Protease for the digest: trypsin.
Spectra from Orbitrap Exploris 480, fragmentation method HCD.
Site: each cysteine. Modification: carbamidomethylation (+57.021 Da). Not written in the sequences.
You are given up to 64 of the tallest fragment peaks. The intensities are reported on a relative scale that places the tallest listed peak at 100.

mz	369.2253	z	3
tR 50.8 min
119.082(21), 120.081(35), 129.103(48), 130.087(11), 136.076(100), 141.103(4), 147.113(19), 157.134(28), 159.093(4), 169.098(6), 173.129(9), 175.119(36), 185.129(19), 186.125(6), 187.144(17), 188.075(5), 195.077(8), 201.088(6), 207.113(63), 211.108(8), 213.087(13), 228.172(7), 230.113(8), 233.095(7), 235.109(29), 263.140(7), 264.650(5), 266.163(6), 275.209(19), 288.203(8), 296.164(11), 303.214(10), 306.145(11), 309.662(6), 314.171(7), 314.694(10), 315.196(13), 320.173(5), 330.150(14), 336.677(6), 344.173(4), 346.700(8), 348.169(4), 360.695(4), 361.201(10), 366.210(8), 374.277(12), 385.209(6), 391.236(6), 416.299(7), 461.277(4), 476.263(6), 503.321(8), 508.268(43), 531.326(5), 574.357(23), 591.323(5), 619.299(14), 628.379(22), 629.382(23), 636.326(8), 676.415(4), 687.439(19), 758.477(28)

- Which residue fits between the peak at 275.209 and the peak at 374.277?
  That is a gap of 99.068, so it matches valine (V) (residue mass 99.068).

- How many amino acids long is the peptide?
  Its length is 10 residues.

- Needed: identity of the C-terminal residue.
  Lysine, i.e. K.

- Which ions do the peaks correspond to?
    147.113 y1+ +K
  275.209 y2+ +K
  374.277 y3+ +V
  503.321 y4+ +E
  574.357 y5+ +A
  687.439 y6+ +L
  758.477 y7+ +A
  461.277 y8++ +Y
  185.129 b2+ +IA
  129.103 y1-H2O+
  130.087 y1-NH3+
  157.134 a2+
  296.164 internal LAE-H2O
  306.145 internal AYA
  314.171 internal LAE
  385.209 internal ALAE
  136.076 Imm-Y

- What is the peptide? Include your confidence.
  IAYALAEVKK 99%

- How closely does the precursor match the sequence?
  Error -0.2 ppm vs. calculated m/z 369.2254.

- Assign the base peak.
  Ion Imm-Y is the peak at m/z 136.076: the immonium ion of tyrosine.

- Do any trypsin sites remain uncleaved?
  1 in total, after K9.